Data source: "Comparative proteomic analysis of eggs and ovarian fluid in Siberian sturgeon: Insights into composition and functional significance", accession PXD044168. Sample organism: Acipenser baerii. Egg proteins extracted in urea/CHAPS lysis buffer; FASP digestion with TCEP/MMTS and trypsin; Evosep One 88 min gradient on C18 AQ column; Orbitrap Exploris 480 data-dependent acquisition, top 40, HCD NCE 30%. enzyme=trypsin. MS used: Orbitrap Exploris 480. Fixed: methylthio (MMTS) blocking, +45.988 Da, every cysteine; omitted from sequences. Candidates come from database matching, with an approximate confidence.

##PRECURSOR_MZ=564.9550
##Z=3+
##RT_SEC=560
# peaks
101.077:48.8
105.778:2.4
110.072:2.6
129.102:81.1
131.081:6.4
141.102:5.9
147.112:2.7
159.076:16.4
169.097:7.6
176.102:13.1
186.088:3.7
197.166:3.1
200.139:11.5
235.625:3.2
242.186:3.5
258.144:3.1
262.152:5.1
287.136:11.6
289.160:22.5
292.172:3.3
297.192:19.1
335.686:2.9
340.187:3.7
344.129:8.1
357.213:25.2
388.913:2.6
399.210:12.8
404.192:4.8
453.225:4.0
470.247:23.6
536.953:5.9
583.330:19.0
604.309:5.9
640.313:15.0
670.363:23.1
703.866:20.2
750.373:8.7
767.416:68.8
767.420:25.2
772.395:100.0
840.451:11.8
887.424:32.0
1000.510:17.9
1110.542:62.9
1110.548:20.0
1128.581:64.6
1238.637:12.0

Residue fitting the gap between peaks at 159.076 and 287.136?
Delta = 128.060; match: glutamine (Q) (residue mass 128.059).

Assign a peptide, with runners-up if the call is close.
TGQPAKPMDPSLAHSR, probability 99%

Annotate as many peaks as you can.
767.42  y7
1110.54  b11
470.25  y4
670.36  y6
703.87  y13 2+
297.19  internal PAK
583.33  b6
159.08  b2
640.31  internal PAKPMD
399.21  y3
1238.64  y11
287.14  b3
344.13  internal PMD
131.08  a2
262.15  y2
453.23  y4-NH3
292.17  y5 2+
235.63  y4 2+
335.69  y6 2+
110.07  immonium H

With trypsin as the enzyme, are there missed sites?
No missed sites.

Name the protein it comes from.
Zona pellucida AX (ZPAX, A0A1S6PDB2, Acipenser ruthenus), residues 64 to 79.

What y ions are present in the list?
y2, y3, y4, y5, y6, y7, y11 and y13.

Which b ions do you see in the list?
b2, b3, b6 and b11.